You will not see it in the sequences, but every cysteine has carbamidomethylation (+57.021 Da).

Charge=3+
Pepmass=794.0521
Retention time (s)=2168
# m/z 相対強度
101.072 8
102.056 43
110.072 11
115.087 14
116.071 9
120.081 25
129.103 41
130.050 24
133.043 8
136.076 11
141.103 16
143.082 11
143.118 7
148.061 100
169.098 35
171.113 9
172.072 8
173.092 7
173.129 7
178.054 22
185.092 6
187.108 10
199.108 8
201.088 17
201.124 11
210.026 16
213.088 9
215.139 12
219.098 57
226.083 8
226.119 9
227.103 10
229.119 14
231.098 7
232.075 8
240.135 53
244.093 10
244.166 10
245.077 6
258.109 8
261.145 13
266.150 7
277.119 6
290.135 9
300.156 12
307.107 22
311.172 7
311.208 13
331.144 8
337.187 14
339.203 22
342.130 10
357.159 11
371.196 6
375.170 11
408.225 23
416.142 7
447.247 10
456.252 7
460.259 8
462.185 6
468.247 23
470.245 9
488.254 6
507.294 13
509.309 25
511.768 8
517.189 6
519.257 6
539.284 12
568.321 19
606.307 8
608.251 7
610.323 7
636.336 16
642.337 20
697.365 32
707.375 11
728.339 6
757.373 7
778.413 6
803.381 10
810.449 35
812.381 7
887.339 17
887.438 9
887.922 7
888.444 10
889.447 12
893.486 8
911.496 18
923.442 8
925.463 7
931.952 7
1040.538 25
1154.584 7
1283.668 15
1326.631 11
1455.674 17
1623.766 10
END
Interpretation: SGPRAVELTENGDEPAPAAVEAAE
Conf.: about even
Other candidates: SGPRAVEITENGDEPAPAAVEAAE (about even)
Neutral mass: 2379.134 Da
Fragment matches under the best match:
  148.061 y1
  219.098 y2
  240.135 internal-APA
  102.056 imm(E)
  810.449 b8
  697.365 b7
  1040.538 b10
  130.050 y1-H2O
  468.247 internal-PAAVE
  408.225 internal-PAPAA
  339.203 internal-PAAV
  568.321 b6
  911.496 b9
  201.088 y2-H2O
  1455.674 b14
  337.187 internal-PAPA
  507.294 internal-PAPAAV
  539.284 internal-PAAVEA
  300.156 internal-AVE
  1326.631 b13
  1623.766 b16
  447.247 b9-H2O++
  342.130 internal-DEP
  803.381 b16-H2O++
  290.135 y3
  606.307 b12++
  511.768 b10-H2O++
  893.486 b9-H2O
  923.442 b19-NH3++
  887.922 b18-NH3++
  1154.584 b11
  757.373 y8
  925.463 y10
  812.381 b16++
  266.150 internal-PAP
  416.142 internal-ENGD
  311.172 internal-APAA
  931.952 b19++
  456.252 b9++
  371.196 internal-AAVE
  728.339 b14++

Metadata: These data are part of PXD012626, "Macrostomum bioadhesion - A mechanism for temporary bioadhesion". The sample was taken from Macrostomum lignano. Sample details: strain: DV1; material: tail tissue; extract: deglycosylated. Digest: Lys-N. The measurements used Q Exactive as the mass spectrometer and HCD for fragmentation.